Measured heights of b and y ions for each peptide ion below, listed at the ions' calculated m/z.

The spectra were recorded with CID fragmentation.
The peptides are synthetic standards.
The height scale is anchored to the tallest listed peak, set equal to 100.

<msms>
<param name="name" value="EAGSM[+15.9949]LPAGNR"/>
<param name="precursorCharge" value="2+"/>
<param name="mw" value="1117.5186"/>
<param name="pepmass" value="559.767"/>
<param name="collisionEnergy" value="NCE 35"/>
<mz>989.483 944.414 918.446 861.425 830.371 774.393 773.350 702.313 627.357 605.260 514.273 495.245 492.176 459.727 431.216 417.220 387.700 346.183 345.140 314.182 289.162 258.108 201.087 175.119</mz>
<abundance>1 1 4 1 1 6 1 1 22 7 100 2 2 9 2 4 1 9 1 1 1 1 1 1</abundance>
<annotation>"y10" "b10" "y9" "y8" "b9" "y7" "b8" "b7" "y6" "b6" "y5" "y10^2" "b5" "y9^2" "y8^2" "y4" "y7^2" "y3" "b4" "y6^2" "y2" "b3" "b2" "y1"</annotation>
</msms>

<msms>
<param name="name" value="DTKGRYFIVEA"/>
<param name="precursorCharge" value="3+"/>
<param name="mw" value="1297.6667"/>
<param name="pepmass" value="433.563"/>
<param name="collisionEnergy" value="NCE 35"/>
<mz>981.515 868.431 741.382 721.363 605.317 592.327 558.299 540.795 491.261 477.756 449.245 402.198 361.185 345.177 318.166 219.098 217.082 173.092</mz>
<abundance>1 1 1 1 100 1 1 18 5 1 1 1 1 1 1 2 1 1</abundance>
<annotation>"b8" "b7" "y6" "b6" "b10^2" "y10^2" "b5" "b9^2" "b8^2" "y8^2" "y7^2" "b4" "b6^2" "b3" "y3" "y2" "b2" "b3^2"</annotation>
</msms>

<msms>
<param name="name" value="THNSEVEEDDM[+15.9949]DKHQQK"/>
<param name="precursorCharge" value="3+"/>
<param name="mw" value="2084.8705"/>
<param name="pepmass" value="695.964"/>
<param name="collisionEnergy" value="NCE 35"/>
<mz>1303.474 1156.439 1045.473 1041.412 970.390 926.385 924.389 823.852 797.342 783.411 759.330 709.796 709.754 668.384 668.300 652.241 645.275 569.231 540.289 523.240 465.727 440.189 392.209 353.157 285.119 275.171 239.114</mz>
<abundance>13 16 11 23 27 6 100 13 12 10 8 4 4 51 51 28 23 9 37 25 7 11 5 10 5 3 47</abundance>
<annotation>"b11" "b10" "y8" "b9" "b16^2" "b8" "y15^2" "y13^2" "b7" "y6" "y12^2" "y11^2" "b12^2" "y5" "b6" "b11^2" "y10^2" "b5" "y4" "y8^2" "y7^2" "b4" "y6^2" "b3" "b5^2" "y2" "b2"</annotation>
</msms>

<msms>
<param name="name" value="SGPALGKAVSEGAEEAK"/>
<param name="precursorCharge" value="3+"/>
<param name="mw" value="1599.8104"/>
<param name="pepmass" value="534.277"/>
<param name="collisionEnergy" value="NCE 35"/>
<mz>1125.590 1054.553 997.531 990.474 919.437 868.489 820.368 781.457 757.396 733.336 728.886 727.860 692.341 682.388 680.359 644.841 627.820 611.351 604.294 588.299 563.299 559.788 547.272 527.780 499.269 495.741 483.256 476.235 460.222 434.748 426.235 410.688 391.232 367.172 347.193 341.698 313.151 306.179 302.650 274.140 242.114 218.150</mz>
<abundance>1 1 1 1 1 4 30 19 1 11 19 7 8 10 14 42 4 3 44 100 5 4 8 2 15 2 3 25 4 7 50 23 17 2 4 1 10 1 1 1 3 4</abundance>
<annotation>"b13" "b12" "b11" "y10" "y9" "b10" "y8" "b9" "y16^2" "y7" "y15^2" "b16^2" "b15^2" "b8" "y14^2" "y13^2" "b14^2" "b7" "y6" "y12^2" "b13^2" "y11^2" "y5" "b12^2" "b11^2" "y10^2" "b6" "y4" "y9^2" "b10^2" "b5" "y8^2" "b9^2" "y7^2" "y3" "b8^2" "b4" "b7^2" "y6^2" "y5^2" "b3" "y2"</annotation>
</msms>